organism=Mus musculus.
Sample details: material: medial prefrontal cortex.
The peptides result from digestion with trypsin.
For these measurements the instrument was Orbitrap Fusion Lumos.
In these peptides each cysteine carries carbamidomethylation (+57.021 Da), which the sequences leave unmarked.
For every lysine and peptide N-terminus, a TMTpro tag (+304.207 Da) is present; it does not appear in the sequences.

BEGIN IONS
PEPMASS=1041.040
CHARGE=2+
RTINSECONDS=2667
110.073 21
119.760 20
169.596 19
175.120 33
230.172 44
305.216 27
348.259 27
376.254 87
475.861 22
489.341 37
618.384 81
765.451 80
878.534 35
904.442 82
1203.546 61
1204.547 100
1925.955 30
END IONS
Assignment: ALEFIPSDQQNEMVR
Posterior probability: 99%
Modified residues: only the fixed ones
Elemental formula: C84[13C]7H146N22[15N]2O29S
Calculated mass: 2080.0584 Da
Matched intensity: 68%
Cleavages seen: 7 of 14
Neutral mass: 2080.065 Da
Interpreted peaks:
m/z 175.12: y1 +R
m/z 904.44: y7
m/z 1203.55: y10 +PSD
m/z 376.25: b1 +A
m/z 489.34: b2 +L
m/z 618.38: b3 +E
m/z 765.45: b4 +F
m/z 878.53: b5 +I
m/z 348.26: a1
m/z 305.22: cleaved tag